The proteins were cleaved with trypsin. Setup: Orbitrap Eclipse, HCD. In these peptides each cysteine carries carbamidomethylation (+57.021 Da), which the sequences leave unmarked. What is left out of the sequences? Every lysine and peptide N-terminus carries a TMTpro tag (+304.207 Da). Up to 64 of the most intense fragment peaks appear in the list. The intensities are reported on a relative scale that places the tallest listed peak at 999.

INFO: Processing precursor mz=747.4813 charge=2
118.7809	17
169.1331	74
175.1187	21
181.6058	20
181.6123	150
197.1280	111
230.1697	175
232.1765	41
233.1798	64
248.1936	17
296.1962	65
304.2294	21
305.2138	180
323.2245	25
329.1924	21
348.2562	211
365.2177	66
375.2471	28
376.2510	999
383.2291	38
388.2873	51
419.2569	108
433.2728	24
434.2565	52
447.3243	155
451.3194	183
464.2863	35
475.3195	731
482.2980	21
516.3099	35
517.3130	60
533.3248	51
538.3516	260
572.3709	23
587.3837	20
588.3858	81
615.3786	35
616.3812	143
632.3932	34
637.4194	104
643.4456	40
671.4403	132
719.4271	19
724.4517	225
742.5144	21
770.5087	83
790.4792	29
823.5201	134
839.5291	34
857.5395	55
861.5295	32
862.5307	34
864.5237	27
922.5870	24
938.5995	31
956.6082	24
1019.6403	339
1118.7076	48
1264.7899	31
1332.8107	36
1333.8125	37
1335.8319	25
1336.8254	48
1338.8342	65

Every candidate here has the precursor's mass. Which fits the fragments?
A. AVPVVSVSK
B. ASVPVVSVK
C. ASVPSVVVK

Select A (AVPVVSVSK).

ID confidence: 99%
Peaks accounted for: 376.2510: b1, 475.3195: b2, 1019.6403: y7, 538.3516: y2, 724.4517: y4, 348.2562: a1, 451.3194: y1, 305.2138: cleaved tag, 447.3243: a2, 823.5201: y5, 671.4403: b4, 197.1280: VP internal, 637.4194: y3, 770.5087: b5, 169.1331: VP-CO internal, 296.1962: VPV internal, 857.5395: b6, 1118.7076: y8, 643.4456: a4, 383.2291: PVVS internal, 839.5291: b6-H2O, 938.5995: b7-H2O, 956.6082: b7, 922.5870: y6, 572.3709: b3, 482.2980: PVVSV internal, 742.5144: a5